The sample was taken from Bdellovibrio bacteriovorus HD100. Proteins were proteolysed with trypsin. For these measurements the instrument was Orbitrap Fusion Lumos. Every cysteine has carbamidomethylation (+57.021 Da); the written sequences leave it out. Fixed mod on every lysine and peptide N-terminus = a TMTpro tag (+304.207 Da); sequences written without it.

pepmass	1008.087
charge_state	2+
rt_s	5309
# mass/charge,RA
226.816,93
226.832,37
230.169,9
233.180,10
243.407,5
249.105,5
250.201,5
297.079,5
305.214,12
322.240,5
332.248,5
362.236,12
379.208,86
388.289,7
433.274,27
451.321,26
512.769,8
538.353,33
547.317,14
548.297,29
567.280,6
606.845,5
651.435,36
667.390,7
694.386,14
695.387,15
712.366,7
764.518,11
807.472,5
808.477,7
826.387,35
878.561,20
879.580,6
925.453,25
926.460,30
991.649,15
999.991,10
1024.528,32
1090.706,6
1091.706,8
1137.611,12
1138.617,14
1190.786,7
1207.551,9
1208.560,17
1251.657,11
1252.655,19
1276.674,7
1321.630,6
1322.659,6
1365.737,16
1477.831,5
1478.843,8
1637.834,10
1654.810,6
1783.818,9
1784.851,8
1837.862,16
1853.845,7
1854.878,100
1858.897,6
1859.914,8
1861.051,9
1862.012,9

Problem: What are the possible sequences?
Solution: QDYDVVLNILSK
Conf.: 99%
Alternatives: -

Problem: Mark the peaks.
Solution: 651.44 y3 | 826.39 b4 | 538.35 y2 | 1024.53 b6 | 548.30 b2 | 433.27 b1 | 451.32 y1 | 925.45 b5 | 878.56 y5 | 991.65 y6 | 1138.62 b7 isotope | 1137.61 b7 | 305.21 tag ion | 1251.66 b8 | 764.52 y4 | 1091.71 y7 isotope | 1478.84 b10 isotope | 1090.71 y7 | 1477.83 b10